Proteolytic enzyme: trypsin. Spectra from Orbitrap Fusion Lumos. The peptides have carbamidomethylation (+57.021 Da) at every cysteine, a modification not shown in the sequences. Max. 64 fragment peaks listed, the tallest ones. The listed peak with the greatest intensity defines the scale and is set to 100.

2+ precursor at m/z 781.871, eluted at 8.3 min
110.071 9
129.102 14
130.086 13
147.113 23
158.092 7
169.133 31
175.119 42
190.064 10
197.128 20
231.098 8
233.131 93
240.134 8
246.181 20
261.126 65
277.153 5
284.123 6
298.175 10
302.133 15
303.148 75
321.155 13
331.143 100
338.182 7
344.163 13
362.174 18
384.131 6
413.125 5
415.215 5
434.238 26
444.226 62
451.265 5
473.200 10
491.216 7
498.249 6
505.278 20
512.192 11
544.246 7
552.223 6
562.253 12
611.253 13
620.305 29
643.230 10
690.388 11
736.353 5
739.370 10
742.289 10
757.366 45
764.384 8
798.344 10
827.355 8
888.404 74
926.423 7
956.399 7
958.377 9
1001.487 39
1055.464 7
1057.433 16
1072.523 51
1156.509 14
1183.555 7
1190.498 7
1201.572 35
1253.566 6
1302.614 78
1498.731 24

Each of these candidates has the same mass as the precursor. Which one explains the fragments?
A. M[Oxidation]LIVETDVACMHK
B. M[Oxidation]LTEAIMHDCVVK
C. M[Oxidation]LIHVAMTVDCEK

B, that is, M[Oxidation]LTEAIMHDCVVK. Counting the matched b and y ions gives 4 for A, 14 for B and 3 for C.

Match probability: 0.99
Interpreted peaks:
233.131	a2
1302.614	y11
888.404	y7
261.126	b2
1072.523	y9
757.366	y6
1001.487	y8
1201.572	y10
620.305	y5
147.113	y1
505.278	y4
246.181	y2
197.128	b2-CH4SO
362.174	b3
302.133	internal-TEA
129.102	y1-H2O
344.163	b3-H2O
130.086	y1-NH3
562.253	b5
512.192	internal-HDCV
473.200	b4-H2O
298.175	b3-CH4SO
110.071	imm. H
231.098	internal-TE
491.216	b4
544.246	b5-H2O
1183.555	y10-H2O
284.123	internal-TEA-H2O
1253.566	b11-CH4SO
384.131	internal-MHD
415.215	internal-LTEA
413.125	internal-HDC